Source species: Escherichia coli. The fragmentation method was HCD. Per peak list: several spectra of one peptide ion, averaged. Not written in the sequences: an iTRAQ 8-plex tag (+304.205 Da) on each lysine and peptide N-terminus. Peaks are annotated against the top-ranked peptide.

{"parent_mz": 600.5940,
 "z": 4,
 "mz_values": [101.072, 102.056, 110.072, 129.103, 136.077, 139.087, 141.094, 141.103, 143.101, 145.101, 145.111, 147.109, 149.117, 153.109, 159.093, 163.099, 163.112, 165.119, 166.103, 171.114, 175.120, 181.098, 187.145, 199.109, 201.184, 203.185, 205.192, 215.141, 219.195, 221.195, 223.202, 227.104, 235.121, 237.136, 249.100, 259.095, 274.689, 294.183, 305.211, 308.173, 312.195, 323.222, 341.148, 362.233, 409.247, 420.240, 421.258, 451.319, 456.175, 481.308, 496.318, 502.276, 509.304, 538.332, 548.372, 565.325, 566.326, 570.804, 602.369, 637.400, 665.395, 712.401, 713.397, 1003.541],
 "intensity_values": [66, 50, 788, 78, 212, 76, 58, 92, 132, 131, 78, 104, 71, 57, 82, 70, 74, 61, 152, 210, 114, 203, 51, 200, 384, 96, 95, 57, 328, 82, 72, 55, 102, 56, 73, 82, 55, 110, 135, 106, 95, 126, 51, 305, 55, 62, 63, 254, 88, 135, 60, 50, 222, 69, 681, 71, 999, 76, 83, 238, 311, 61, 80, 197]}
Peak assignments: 566.33 b3, 110.07 immonium H, 548.37 y2, 665.40 b4, 362.23 b1, 451.32 y1, 637.40 a4, 509.30 b2, 171.11 internal AV, 181.10 internal PT-H2O, 199.11 internal PT, 1003.54 y6, 481.31 a2, 305.21 tag ion, 294.18 internal PTL-H2O, 308.17 internal AVH, 235.12 internal HP, 312.20 internal PTL, 456.18 internal PEND, 570.80 y7^2, 538.33 a3, 421.26 internal IAVH, 712.40 y10^2, 496.32 internal PTLIA, 215.14 internal TL, 237.14 internal VH, 227.10 internal PE, 274.69 y2^2, 187.15 internal TL-CO, 341.15 internal PEN, 502.28 y6^2, 102.06 immonium E
Proposed peptides:
1) GFGVPTLIAVHPENDPK 0.99
Mods: only the fixed ones
Formula: C96[13C]14H175N27[15N]2O30
Organism: Escherichia coli